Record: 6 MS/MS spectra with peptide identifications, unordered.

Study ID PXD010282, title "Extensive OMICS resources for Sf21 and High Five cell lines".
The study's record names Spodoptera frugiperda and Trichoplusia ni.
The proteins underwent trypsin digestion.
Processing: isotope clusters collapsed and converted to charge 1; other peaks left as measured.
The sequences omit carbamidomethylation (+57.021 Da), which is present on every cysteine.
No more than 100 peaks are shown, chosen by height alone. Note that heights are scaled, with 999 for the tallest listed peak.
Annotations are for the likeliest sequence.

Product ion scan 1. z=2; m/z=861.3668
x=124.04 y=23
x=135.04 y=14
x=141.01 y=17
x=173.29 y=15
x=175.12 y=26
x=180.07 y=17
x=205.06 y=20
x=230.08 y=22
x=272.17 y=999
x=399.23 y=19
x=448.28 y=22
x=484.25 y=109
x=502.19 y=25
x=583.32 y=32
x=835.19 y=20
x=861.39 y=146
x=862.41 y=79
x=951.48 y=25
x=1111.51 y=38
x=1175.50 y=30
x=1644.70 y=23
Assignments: 175.12 y1, 272.17 y2, 484.25 y4, 583.32 y5, 1175.50 y10, 205.06 b2, 1111.51 y10-CH4SO, 230.08 int ND
Putative peptide: GM[Oxidation]NDLCGM[Oxidation]DLVPDPR
Assignment confidence: 90%

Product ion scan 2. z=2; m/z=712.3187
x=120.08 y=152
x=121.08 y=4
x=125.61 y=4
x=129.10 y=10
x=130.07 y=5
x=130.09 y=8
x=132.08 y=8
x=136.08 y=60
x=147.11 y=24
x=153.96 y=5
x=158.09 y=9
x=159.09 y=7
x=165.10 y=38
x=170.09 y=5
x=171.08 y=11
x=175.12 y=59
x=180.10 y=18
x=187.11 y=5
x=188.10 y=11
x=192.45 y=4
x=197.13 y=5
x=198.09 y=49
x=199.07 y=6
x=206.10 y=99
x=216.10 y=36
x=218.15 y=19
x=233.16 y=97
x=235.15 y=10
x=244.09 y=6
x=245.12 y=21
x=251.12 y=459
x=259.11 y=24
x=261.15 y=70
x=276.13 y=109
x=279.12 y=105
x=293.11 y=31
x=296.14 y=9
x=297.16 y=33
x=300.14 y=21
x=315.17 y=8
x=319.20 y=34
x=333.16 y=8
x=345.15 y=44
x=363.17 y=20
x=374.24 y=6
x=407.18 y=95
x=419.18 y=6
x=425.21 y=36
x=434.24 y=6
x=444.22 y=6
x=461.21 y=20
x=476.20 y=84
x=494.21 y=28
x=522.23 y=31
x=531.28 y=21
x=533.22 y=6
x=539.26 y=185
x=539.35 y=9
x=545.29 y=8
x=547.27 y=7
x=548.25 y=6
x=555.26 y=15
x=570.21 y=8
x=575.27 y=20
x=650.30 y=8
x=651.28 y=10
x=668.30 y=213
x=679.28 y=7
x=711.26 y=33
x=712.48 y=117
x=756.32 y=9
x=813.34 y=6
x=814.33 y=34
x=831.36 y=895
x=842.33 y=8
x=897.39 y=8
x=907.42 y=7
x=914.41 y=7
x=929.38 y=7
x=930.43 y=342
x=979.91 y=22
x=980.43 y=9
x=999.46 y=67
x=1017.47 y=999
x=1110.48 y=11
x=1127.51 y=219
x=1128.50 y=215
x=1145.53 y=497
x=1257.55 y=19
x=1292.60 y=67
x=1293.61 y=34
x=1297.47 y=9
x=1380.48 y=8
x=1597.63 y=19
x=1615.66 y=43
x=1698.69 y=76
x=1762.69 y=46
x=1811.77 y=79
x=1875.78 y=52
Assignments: 175.12 y1, 425.21 y3, 539.26 y4, 668.30 y5, 831.36 y6, 930.43 y7, 1017.47 y8, 1145.53 y9, 1292.60 y10, 279.12 b2, 407.18 b3, 494.21 b4, 158.09 y1-NH3, 245.12 y2-NH3, 522.23 y4-NH3, 650.30 y5-H2O, 651.28 y5-NH3, 999.46 y8-H2O, 1127.51 y9-H2O, 1128.50 y9-NH3, 476.20 b4-H2O, 575.27 b5-H2O, 251.12 a2, 187.11 int SV, 188.10 int QS-CO, 198.09 int QS-H2O, 216.10 int QS, 244.09 int EN, 276.13 int FQ, 293.11 int YE, 297.16 int QSV-H2O, 315.17 int QSV, 345.15 int FQS-H2O, 363.17 int FQS, 120.08 immonium F, 136.08 immonium Y, 121.08 immonium F 13C
Putative peptide: MFQSVYENYSR
Assignment confidence: 99%

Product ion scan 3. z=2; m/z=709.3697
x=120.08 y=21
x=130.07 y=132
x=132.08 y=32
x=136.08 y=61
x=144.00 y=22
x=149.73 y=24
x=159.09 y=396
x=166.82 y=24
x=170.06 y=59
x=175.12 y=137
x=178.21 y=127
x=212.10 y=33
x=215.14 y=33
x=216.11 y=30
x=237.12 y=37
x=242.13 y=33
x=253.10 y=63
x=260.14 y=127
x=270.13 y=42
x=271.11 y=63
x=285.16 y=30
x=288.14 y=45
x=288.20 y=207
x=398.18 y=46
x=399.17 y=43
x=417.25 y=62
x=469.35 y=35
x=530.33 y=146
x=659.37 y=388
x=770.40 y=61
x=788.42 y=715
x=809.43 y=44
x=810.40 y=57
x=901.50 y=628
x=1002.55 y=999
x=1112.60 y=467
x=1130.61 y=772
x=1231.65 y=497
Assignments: 175.12 y1, 288.20 y2, 417.25 y3, 530.33 y4, 659.37 y5, 788.42 y6, 901.50 y7, 1002.55 y8, 1130.61 y9, 1231.65 y10, 288.14 b2, 770.40 y6-H2O, 1112.60 y9-H2O, 270.13 b2-H2O, 398.18 b3-H2O, 399.17 b3-NH3, 260.14 a2, 215.14 int TL, 159.09 immonium W
Putative peptide: WTQTLEEIELR
Assignment confidence: 99%

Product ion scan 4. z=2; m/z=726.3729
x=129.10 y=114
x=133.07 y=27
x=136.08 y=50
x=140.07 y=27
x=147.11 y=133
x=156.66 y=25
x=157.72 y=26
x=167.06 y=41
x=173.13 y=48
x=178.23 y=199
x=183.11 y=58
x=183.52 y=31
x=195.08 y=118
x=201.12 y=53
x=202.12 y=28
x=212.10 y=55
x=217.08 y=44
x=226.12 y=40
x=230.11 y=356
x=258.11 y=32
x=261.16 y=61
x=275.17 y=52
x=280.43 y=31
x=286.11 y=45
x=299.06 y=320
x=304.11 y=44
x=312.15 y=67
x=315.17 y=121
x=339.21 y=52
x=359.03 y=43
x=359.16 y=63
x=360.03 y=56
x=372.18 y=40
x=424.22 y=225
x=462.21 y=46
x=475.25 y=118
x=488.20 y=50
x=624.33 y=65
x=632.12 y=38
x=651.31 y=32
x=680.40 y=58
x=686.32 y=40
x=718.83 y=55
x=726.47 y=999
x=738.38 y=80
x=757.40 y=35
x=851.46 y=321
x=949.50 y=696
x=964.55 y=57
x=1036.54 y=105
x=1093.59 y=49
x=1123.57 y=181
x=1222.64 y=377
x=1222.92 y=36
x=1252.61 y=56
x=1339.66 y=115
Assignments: 147.11 y1, 261.16 y2, 424.22 y3, 624.33 y5, 738.38 y6, 851.46 y7, 964.55 y8, 1093.59 y9, 1222.64 y10, 230.11 b2, 359.16 b3, 488.20 b4, 129.10 y1-H2O, 212.10 b2-H2O, 202.12 a2, 315.17 int LNS, 372.18 int EEI, 136.08 immonium Y
Putative peptide: TQEEILNSIYNK
Assignment confidence: 99%

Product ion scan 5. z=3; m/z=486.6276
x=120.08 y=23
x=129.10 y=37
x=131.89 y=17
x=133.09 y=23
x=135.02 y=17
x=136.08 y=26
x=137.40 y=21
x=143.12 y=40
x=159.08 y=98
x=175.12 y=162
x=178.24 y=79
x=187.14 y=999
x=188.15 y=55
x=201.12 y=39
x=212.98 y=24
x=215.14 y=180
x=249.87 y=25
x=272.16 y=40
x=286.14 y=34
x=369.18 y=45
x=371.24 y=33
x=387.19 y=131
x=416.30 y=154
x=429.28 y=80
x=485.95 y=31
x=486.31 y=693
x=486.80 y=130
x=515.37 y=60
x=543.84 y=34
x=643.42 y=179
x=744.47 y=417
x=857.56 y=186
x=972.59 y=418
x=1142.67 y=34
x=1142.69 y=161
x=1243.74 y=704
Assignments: 175.12 y1, 416.30 y3, 515.37 y4, 643.42 y5, 744.47 y6, 857.56 y7, 429.28 y7++, 972.59 y8, 1142.69 y10, 1243.74 y11, 215.14 b2, 187.14 a2, 159.08 int TG, 272.16 int LTG, 286.14 int GLD, 387.19 int TGLD, 188.15 a2 13C
Putative peptide: TLTGLDLTQVLKR
Assignment confidence: 99%

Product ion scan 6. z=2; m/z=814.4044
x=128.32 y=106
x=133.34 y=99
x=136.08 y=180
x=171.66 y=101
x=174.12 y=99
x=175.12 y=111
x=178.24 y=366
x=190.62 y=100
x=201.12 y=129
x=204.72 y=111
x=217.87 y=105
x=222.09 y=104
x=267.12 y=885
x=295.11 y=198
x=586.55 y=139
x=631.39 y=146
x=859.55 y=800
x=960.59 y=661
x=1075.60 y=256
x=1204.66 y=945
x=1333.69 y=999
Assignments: 175.12 y1, 859.55 y7, 960.59 y8, 1075.60 y9, 1204.66 y10, 1333.69 y11, 295.11 b2, 631.39 y5-H2O, 267.12 a2, 136.08 immonium Y
Putative peptide: MYEEDTPLTLFLR
Assignment confidence: 99%